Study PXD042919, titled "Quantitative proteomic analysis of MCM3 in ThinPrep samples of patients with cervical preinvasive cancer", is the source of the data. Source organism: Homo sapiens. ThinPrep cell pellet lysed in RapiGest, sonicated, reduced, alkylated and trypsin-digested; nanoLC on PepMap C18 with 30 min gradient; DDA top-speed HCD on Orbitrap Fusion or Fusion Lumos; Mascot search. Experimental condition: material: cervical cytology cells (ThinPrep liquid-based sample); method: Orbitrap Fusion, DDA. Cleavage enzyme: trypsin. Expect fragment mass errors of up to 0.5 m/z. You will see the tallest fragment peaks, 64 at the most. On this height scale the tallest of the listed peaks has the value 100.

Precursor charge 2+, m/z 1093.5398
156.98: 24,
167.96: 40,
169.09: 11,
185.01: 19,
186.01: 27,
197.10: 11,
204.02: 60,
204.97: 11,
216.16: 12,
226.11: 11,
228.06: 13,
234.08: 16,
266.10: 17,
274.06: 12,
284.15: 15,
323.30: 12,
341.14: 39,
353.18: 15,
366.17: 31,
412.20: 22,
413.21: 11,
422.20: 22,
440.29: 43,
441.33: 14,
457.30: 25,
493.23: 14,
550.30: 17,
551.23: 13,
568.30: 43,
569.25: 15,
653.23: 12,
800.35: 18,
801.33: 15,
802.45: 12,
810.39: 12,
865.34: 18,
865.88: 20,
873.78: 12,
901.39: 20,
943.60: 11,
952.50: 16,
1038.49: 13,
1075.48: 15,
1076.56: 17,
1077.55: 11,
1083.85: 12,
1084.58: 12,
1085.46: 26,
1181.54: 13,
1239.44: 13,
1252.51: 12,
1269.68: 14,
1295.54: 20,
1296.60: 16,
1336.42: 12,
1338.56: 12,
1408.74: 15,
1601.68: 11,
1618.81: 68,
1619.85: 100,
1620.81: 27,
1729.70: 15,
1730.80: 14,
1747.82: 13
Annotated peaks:
mz,ion
234.08,y2 +SK
493.23,y5 +AGM
653.23,y6 +C[+57.0215]
800.35,y7 +F
901.39,y8 +T
1038.49,y9 +H
1181.54,y10 +E[+14.0157]
1295.54,y11 +N
1408.74,y12 +L
1618.81,y14 +PI
185.01,b2 +SP
284.15,b3 +V
341.14,b4 +G
440.29,b5 +V
568.30,b6 +Q
216.16,y2-18
266.10,b3-18
323.30,b4-18
550.30,b6-18
1747.82,b16-17
156.98,a2
412.20,a5
422.20,y4 or b5-18
1084.58,precursor-18^2
441.33,b5 M+1
569.25,b6 M+1
1296.60,y11 M+1
Plausible peptides:
#1 SPVGVQPILNE[+14.0157]HTFC[+57.0215]AGMSK: 90%
Precursor error: -0.4 ppm; Share of listed intensity explained: 44%; From protein: Haptoglobin (HP, P00738); Protein's organism: Homo sapiens; Observed mass: 2185.065 Da; Residues the ladder does not order: S1-P2, P7-I8, A16-M18, S19-K20